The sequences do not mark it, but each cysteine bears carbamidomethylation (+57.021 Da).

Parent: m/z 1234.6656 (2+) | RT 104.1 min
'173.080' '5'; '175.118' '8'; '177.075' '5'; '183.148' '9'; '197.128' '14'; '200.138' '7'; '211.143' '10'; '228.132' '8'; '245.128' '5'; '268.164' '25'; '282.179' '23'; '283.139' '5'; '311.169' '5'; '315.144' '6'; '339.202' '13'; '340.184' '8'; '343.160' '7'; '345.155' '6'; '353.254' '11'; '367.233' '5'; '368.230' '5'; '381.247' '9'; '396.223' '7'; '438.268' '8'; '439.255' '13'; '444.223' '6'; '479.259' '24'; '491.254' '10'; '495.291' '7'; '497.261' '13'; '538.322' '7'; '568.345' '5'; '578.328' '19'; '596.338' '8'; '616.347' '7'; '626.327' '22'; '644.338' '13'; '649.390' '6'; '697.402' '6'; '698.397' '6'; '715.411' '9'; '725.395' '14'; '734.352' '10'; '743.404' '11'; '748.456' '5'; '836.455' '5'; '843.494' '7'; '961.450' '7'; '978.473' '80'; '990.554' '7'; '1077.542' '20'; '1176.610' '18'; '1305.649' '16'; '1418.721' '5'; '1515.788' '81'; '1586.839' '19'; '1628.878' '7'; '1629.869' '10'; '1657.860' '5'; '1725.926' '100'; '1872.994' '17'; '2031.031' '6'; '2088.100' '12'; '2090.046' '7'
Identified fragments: 175.118 [y1 +R] | 491.254 [y5] | 734.352 [y7 +GW] | 978.473 [y9 +PF] | 1077.542 [y10 +V] | 1176.610 [y11 +V] | 1305.649 [y12 +E] | 1515.788 [y14 +PI] | 1628.878 [y15 +L] | 1725.926 [y16 +P] | 1872.994 [y17 +F] | 197.128 [b2 +VP] | 268.164 [b3 +A] | 381.247 [b4 +L] | 438.268 [b5 +G] | 495.291 [b6 +G] | 596.338 [b7 +T] | 743.404 [b8 +F] | 961.450 [y9-NH3] | 578.328 [b7-H2O] | 725.395 [b8-H2O] | 353.254 [a4] | 568.345 [a7] | 715.411 [a8] | 183.148 [int PL-CO] | 211.143 [int PL] | 228.132 [int LGG] | 245.128 [int FP] | 282.179 [int PAL] | 339.202 [int PALG] | 340.184 [int PIE] | 396.223 [int PALGG] | 439.255 [int PIEV] | 538.322 [int PIEVV] | 649.390 [int PLPIEV] | 1629.869 [y15 M+1]
Call: VPALGGTFPLPIEVVPFGWGSTAR
Match confidence: 99%
PTMs: none
Theoretical neutral mass: 2467.3264 Da
Precursor error: -3.9 ppm
Intensity explained: 73%
Backbone bonds with an ion: 16 of 23
From protein: Ribose-5-phosphate isomerase A (rpiA, A0A0K2G6W0)
Position in protein: 129-152
Species: Nitrospira moscoviensis
Order not fixed by the main ion series: V1-P2, P11-I12, P16-F17, G18-W19, G20-A23

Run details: The sample was sourced from Nitrospira moscoviensis. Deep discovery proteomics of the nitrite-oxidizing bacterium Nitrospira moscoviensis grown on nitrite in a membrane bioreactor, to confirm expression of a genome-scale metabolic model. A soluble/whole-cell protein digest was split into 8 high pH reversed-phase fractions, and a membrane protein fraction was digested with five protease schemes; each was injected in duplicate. Sample details: run type: fraction series; strain: M-1; genome: NZ_CP011801.1; material: cells; medium: NOB mineral salts medium with nitrite; setting: membrane bioreactor, steady state; extract: soluble protein fraction, high pH reversed-phase fractionated; fraction: high pH fraction 8. Proteolysis was carried out with trypsin. Spectrometer: Q Exactive.